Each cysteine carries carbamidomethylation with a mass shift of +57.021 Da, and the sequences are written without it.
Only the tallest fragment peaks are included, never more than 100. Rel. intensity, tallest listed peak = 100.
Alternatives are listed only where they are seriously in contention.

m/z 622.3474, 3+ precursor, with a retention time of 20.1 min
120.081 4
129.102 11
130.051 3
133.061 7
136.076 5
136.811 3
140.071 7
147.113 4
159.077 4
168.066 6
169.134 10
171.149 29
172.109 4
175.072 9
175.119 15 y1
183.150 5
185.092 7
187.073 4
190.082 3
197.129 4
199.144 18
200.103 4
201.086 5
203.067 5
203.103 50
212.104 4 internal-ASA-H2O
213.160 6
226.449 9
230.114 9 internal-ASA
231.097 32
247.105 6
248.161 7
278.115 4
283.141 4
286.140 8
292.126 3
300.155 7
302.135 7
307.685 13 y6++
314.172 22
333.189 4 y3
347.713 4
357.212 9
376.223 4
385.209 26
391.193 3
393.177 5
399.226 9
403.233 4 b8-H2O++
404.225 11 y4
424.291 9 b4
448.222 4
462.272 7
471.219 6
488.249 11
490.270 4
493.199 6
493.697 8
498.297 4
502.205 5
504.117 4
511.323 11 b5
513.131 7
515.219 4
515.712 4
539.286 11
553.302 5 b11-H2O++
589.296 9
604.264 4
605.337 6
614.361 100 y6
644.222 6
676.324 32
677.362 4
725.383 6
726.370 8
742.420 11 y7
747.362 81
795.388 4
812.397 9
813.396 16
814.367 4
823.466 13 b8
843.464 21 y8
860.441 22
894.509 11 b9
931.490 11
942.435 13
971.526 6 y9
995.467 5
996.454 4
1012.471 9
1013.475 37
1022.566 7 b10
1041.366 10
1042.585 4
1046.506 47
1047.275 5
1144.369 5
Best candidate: KPVVSPSQAQTQPIASAR
Confidence: near certain
Mods: none | Elemental formula: C80H137N25O26 | Precursor mass error: +2.0 ppm | Matched intensity: 23% | Bonds covered: 10 of 17 | Neutral mass: 1864.020 Da | Residues whose order the peaks leave open: K1-V4, P6-Q8, P13-I14, S16-A17
Probable co-eluting peptide: VVDAIASTPTDR, charge 2, m/z 622.83; its peaks: b2 (199.144), b3 (314.172), b4 (385.209), y3 (391.193), y4 (488.249), y5 (589.296), y6 (676.324), y7 (747.362), y8 (860.441), y10 (1046.506)

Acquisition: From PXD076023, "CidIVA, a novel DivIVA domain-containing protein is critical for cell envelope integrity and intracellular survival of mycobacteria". The sample: organism: Mycobacterium smegmatis; material: cell lysate immunoprecipitate; treatment: anti-FLAG pull-down; time: 12 h growth. Peptides were produced with trypsin as the protease. MS/MS on orbitrap, fragmentation by HCD.